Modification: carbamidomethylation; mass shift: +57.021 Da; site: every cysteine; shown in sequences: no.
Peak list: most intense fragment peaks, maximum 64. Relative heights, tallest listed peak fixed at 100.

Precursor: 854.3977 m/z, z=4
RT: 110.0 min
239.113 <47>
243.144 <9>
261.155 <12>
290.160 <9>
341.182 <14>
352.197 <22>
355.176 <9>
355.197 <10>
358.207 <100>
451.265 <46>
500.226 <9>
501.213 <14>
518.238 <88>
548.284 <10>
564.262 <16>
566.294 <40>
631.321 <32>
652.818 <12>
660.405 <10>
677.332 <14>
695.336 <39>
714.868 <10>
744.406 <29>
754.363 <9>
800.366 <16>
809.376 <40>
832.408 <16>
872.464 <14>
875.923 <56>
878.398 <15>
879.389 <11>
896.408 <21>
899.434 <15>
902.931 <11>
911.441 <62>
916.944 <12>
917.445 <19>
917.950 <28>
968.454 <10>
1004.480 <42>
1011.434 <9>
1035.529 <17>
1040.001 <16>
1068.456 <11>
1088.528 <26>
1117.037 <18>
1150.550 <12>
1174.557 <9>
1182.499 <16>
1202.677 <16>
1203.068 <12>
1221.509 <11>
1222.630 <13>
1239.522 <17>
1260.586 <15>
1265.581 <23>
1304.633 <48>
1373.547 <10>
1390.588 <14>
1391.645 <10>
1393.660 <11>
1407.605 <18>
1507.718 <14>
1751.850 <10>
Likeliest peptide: HTIVDENSN[+0.9840]GNGPAWASGVNKDDYQLICPNK (prob. 0.90); HTIVDENSNGN[+0.9840]GPAWASGVNKDDYQLICPNK (prob. 0.10)
The fragments leave the site open.
PTMs: deamidation on N9; Chemical formula: C145H220N42O52S; Monoisotopic mass: 3413.5582 Da; Backbone bonds with an ion: 26 of 30; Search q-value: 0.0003; Precursor neutral mass: 3413.562 Da; Order not fixed by the main ion series: H1-T2, G18-V19, N20-K21, N30-K31
Assignments (top candidate): b2 = 239.113; y2-H2O = 243.144; y2 = 261.155; y3-NH3 = 341.182; b3 = 352.197; PAW internal = 355.176; y3 = 358.207; b4 = 451.265; y4-H2O = 500.226; y4-NH3 = 501.213; y4 = 518.238; b5-H2O = 548.284; b5 = 566.294; y5 = 631.321; b6 = 695.336; y6 = 744.406; y12++ = 754.363; b7 = 809.376; y14++ = 832.408; y7 = 872.464; y15++ = 875.923; b8-H2O = 878.398; b8-NH3 = 879.389; b8 = 896.408; y16-NH3++ = 902.931; y16++ = 911.441; y17++ = 1004.480; b9 = 1011.434; y8 = 1035.529; y18++ = 1040.001; b10 = 1068.456; y19++ = 1088.528; y20++ = 1117.037; y9 = 1150.550; b11 = 1182.499; b12-H2O = 1221.509; b12 = 1239.522; y10 = 1265.581; b14-NH3 = 1390.588; b14 = 1407.605; y12 = 1507.718

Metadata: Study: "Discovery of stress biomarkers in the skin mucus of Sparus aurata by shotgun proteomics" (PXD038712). Source species: Sparus aurata. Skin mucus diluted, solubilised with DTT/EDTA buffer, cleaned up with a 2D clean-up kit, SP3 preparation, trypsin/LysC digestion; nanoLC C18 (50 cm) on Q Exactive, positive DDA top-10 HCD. The protein sample was treated with trypsin for digestion. Source instrument: Q Exactive.